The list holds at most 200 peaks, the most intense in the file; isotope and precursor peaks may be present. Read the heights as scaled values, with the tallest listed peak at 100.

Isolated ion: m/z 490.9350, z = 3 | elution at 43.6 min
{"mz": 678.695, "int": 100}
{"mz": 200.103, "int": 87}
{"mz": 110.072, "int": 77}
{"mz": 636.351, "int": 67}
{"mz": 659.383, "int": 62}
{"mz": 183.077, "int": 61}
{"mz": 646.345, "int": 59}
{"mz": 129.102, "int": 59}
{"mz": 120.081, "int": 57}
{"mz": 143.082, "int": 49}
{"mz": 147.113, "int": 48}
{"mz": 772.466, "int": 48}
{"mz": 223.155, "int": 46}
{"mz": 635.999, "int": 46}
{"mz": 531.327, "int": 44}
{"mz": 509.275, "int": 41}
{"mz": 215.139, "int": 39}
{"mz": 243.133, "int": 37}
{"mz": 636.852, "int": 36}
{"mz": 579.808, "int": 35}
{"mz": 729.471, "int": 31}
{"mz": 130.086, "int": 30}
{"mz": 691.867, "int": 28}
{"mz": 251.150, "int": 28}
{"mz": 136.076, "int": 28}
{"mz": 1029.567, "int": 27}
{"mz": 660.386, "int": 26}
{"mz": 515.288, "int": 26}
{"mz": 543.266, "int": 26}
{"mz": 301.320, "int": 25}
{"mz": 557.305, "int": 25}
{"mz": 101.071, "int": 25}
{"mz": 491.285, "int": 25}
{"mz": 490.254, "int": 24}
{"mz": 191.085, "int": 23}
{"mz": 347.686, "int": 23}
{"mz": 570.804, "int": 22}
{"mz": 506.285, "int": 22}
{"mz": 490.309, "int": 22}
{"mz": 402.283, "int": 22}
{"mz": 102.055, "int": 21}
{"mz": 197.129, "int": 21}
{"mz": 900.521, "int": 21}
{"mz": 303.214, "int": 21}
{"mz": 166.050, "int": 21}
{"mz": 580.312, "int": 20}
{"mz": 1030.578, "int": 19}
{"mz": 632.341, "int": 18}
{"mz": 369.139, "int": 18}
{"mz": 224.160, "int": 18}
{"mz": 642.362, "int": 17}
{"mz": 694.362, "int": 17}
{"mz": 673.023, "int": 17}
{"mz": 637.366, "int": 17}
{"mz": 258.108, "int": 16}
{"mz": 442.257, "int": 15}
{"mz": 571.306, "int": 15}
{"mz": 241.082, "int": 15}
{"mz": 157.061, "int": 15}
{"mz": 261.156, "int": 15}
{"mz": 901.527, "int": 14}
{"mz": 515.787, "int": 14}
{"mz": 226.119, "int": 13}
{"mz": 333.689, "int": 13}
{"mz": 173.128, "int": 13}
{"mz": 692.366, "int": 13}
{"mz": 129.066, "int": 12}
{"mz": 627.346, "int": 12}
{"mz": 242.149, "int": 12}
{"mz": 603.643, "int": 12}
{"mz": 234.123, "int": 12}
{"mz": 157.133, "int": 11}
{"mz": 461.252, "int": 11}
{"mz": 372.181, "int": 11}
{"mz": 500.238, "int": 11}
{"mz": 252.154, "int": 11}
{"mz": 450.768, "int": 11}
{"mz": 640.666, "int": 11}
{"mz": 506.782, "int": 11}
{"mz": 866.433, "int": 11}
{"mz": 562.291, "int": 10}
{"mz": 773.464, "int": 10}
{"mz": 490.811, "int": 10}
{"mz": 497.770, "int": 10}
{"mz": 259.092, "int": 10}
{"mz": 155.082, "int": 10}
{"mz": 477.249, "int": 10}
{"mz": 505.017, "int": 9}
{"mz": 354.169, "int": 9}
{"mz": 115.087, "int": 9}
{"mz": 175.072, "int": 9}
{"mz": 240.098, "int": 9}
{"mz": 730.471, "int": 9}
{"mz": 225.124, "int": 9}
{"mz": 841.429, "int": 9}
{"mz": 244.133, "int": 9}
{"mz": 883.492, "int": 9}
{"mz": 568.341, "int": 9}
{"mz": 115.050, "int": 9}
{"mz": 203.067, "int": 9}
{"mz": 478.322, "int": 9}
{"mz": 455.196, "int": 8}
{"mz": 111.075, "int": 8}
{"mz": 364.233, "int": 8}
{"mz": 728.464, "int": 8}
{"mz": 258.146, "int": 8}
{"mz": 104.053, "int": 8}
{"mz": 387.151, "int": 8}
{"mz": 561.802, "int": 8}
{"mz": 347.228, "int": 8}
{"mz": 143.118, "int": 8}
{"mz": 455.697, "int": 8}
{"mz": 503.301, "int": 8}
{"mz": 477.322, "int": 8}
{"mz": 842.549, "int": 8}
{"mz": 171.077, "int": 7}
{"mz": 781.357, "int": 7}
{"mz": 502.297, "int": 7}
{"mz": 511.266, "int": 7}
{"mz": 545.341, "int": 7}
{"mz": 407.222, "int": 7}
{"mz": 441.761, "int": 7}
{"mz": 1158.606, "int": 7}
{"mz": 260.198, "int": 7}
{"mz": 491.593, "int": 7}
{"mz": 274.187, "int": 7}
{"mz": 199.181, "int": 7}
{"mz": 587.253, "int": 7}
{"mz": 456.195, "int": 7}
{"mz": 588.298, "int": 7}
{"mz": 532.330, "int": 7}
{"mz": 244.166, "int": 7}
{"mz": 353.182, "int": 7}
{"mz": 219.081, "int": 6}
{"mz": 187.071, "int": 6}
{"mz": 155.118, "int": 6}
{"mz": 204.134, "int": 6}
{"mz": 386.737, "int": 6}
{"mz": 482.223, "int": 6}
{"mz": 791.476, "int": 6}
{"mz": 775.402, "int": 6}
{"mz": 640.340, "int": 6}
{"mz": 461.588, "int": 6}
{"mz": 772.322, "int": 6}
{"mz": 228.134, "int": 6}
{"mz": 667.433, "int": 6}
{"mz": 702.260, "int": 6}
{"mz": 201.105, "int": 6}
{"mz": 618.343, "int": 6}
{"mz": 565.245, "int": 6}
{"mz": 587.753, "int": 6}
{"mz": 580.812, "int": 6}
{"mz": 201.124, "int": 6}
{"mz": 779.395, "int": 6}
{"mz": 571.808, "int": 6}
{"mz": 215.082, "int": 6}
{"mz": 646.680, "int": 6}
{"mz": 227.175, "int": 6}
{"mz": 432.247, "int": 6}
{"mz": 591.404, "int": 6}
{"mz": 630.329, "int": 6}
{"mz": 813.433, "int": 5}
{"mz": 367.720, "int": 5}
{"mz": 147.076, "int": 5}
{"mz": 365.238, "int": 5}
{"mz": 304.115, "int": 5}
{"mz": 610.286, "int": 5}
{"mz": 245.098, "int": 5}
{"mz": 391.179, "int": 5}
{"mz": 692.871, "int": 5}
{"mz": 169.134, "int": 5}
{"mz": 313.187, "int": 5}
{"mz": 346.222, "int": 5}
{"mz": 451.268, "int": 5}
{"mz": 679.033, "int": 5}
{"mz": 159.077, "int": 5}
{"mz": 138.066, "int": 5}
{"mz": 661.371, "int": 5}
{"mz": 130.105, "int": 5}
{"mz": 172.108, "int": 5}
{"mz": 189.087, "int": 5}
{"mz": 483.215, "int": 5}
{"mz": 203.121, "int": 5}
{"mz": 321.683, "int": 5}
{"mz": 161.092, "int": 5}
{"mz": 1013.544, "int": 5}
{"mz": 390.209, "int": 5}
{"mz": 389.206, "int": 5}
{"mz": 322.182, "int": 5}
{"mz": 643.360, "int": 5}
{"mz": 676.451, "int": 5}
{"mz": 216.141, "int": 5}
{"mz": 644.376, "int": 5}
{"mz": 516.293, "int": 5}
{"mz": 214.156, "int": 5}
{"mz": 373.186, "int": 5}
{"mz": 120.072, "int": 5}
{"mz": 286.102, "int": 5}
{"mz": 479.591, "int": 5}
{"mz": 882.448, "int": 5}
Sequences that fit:
- AQLEEQLQEVRK - confident
Chemical formula: C62H107N19O22
Explained intensity: 38%
Backbone bonds with an ion: 10 of 11
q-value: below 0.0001
Source protein: Epidermal growth factor receptor substrate 15 (Eps15, P42567)
Precursor neutral mass: 1469.783 Da
Order taken from the database: A1-Q2
Matched peaks: Imm-Q 101.071, Imm-E 102.055, y1-H2O 129.102, y1-NH3 130.086, y1-H2O isotope 130.105, y1 147.113, a2 172.108, b2-NH3 183.077, b2 200.103, b2 isotope 201.105, y2 303.214, b3 313.187, y5-NH3^2+ 321.683, int. EEQ-H2O 369.139, y6^2+ 386.737, int. EEQ 387.151, y3 402.283, y7-H2O^2+ 441.761, y7-NH3^2+ 442.257, y7^2+ 450.768, y7^2+ isotope 451.268, int. QLEE 500.238, y8-H2O^2+ 506.285, y8-H2O^2+ isotope 506.782, y8^2+ 515.288, y8^2+ isotope 515.787, y8^2+ 2nd isotope 516.293, y4 531.327, y4 isotope 532.330, y9-H2O^2+ 570.804, y9-H2O^2+ isotope 571.306, y9-H2O^2+ 2nd isotope 571.808, y9^2+ 579.808, y9^2+ isotope 580.312, y9^2+ 2nd isotope 580.812, y10-H2O^2+ 627.346, y10^2+ 636.351, y10^2+ isotope 636.852, y5-NH3 642.362, y5-NH3 isotope 643.360, y5 659.383, y5 isotope 660.386, y11-NH3^2+ 691.867, y11-NH3^2+ isotope 692.366, y11-NH3^2+ 2nd isotope 692.871, y6 772.466, y6 isotope 773.464, y7-NH3 883.492, y7 900.521, y7 isotope 901.527, y8 1029.567, y8 isotope 1030.578, y9 1158.606

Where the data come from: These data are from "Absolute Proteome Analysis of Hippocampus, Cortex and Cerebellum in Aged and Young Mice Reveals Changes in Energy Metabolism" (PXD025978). This sample is of Mus musculus origin. Sample conditions: strain: C57BL/10J; extract: SDS lysate, MED FASP LysC and trypsin digest. The protease here was trypsin. Precursors were fragmented using HCD; instrument: Q Exactive HF.